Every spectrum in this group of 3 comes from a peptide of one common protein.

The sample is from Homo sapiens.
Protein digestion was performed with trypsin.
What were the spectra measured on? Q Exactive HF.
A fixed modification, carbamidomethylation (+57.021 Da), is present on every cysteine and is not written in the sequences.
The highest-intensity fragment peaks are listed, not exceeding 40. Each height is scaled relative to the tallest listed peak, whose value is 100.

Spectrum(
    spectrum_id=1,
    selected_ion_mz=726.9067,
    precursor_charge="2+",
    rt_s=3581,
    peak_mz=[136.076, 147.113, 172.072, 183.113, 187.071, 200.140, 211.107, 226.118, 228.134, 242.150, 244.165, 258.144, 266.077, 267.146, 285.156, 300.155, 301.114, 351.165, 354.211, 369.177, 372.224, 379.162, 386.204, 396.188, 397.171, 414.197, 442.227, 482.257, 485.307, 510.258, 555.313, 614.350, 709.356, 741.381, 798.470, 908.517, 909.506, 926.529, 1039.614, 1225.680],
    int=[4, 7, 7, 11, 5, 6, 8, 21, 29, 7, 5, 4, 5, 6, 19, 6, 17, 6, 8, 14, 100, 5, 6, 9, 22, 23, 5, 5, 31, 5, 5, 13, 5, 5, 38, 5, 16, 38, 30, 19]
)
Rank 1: LNGEIQALELPQK
P(correct): 0.98
Explained peaks: 147.113 y1 | 172.072 internal NG | 187.071 internal GE | 200.140 a2 | 211.107 b2-NH3 | 226.118 internal PQ | 228.134 b2 | 242.150 internal IQ | 258.144 y2-NH3 | 267.146 b3-H2O | 285.156 b3 | 300.155 internal GEI | 301.114 internal NGE | 354.211 y3-H2O | 372.224 y3 | 386.204 a4 | 396.188 b4-H2O | 397.171 b4-NH3 | 414.197 b4 | 442.227 internal EIQA | 485.307 y4 | 510.258 b5-NH3 | 614.350 y5 | 709.356 b7-NH3 | 798.470 y7 | 908.517 y8-H2O | 909.506 y8-NH3 | 926.529 y8 | 1039.614 y9 | 1225.680 y11

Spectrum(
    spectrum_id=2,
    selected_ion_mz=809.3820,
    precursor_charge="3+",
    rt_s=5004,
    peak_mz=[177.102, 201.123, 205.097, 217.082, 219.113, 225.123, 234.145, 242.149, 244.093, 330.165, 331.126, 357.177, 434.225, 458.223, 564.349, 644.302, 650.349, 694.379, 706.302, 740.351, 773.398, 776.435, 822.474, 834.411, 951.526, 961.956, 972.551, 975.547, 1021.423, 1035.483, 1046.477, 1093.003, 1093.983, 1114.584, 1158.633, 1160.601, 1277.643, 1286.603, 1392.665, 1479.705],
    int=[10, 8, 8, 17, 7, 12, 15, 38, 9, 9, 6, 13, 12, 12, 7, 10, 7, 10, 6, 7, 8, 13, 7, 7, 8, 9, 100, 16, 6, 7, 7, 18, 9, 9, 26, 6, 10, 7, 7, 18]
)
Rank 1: LQDFSDQLSDYYEKFIAESK
P(correct): 0.99
Explained peaks: 225.123 b2-NH3 | 234.145 y2 | 242.149 b2 | 331.126 internal SDQ | 357.177 b3 | 434.225 y4 | 694.379 y6 | 706.302 b6 | 740.351 y12(2+) | 822.474 y7 | 951.526 y8 | 961.956 y16(2+) | 1035.483 y17(2+) | 1093.003 y18(2+) | 1114.584 y9 | 1277.643 y10 | 1392.665 y11 | 1479.705 y12

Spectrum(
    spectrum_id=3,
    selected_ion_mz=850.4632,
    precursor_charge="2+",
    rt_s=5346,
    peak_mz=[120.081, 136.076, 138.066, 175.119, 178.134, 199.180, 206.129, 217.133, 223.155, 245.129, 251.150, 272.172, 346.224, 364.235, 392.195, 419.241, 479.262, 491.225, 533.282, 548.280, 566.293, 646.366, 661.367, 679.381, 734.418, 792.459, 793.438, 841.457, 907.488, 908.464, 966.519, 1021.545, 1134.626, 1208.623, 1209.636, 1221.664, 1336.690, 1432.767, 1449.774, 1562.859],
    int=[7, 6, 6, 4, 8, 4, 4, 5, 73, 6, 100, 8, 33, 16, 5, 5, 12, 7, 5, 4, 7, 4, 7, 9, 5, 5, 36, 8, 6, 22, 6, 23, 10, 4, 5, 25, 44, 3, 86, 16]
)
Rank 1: HLIDSLIDFLNFPR
P(correct): 0.99
Explained peaks: 120.081 imm(F) | 175.119 y1 | 217.133 internal FP-CO | 223.155 a2 | 245.129 internal FP | 251.150 b2 | 272.172 y2 | 346.224 b3-H2O | 364.235 b3 | 419.241 y3 | 479.262 b4 | 533.282 y4 | 548.280 b5-H2O | 566.293 b5 | 646.366 y5 | 661.367 b6-H2O | 679.381 b6 | 792.459 b7 | 793.438 y6 | 841.457 prec-H2O(2+) | 907.488 b8 | 908.464 y7 | 1021.545 y8 | 1134.626 y9 | 1221.664 y10 | 1336.690 y11 | 1449.774 y12 | 1562.859 y13

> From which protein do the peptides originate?
Apolipoprotein B-100 (APOB, P04114).